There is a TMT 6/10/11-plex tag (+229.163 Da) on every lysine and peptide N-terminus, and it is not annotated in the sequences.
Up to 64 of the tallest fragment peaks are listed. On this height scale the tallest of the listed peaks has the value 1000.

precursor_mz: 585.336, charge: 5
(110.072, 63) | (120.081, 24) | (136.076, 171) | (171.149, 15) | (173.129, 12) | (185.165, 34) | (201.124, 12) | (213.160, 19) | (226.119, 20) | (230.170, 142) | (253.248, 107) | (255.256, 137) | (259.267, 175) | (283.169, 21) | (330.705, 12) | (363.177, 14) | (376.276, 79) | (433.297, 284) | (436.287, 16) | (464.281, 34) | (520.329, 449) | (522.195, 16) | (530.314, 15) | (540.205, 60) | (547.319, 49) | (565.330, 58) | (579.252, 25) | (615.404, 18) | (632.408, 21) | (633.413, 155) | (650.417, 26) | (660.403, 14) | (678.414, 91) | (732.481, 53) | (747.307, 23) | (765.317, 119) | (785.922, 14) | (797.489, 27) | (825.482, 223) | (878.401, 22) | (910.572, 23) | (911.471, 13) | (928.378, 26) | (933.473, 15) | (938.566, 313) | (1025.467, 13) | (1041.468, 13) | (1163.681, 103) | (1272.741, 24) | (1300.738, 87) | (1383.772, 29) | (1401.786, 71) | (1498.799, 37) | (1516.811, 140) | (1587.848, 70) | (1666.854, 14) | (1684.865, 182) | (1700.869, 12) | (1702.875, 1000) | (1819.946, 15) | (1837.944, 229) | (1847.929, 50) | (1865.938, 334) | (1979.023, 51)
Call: PHTIFLPQHTDADYILVVLSGK, firm, 98%
Mods: only the fixed ones; Share of listed intensity explained: 86%; Cleavages seen: 18 of 21; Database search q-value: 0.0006; Precursor neutral mass: 2921.644 Da
Ions assigned:
  1702.88 b13
  520.33 y3
  1865.94 b14
  938.57 b6
  433.30 y2
  1837.94 a14
  825.48 b5
  1684.87 b13-H2O
  136.08 imm Y
  633.41 y4
  230.17 intact tag
  1516.81 b11
  1163.68 b8
  678.41 b4
  1300.74 b9
  376.28 y1
  1401.79 b10
  1587.85 b12
  110.07 imm H
  565.33 b3
  732.48 y5
  1979.02 b15
  1847.93 b14-H2O
  547.32 b3-H2O
  1498.80 b11-H2O
  464.28 b2
  185.17 int LV-CO
  1383.77 b10-H2O
  797.49 a5
  650.42 a4
  579.25 int PQHTD
  120.08 imm F
  1272.74 a9
  910.57 a6
  283.17 b3^2+
  226.12 int PQ
  213.16 int LV
  615.40 y4-H2O
  436.29 a2
  933.47 b14^2+
  785.92 b12-NH3^2+
  363.18 int PQH
  660.40 b4-H2O
  201.12 int LS
  173.13 int LS-CO
  330.71 b4-H2O^2+

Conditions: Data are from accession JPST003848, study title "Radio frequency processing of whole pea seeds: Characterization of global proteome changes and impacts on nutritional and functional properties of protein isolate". Organism of origin: Lathyrus oleraceus subsp. oleraceus. Sample details: material: seed protein isolate. Proteolysis: trypsin. Run on Q Exactive.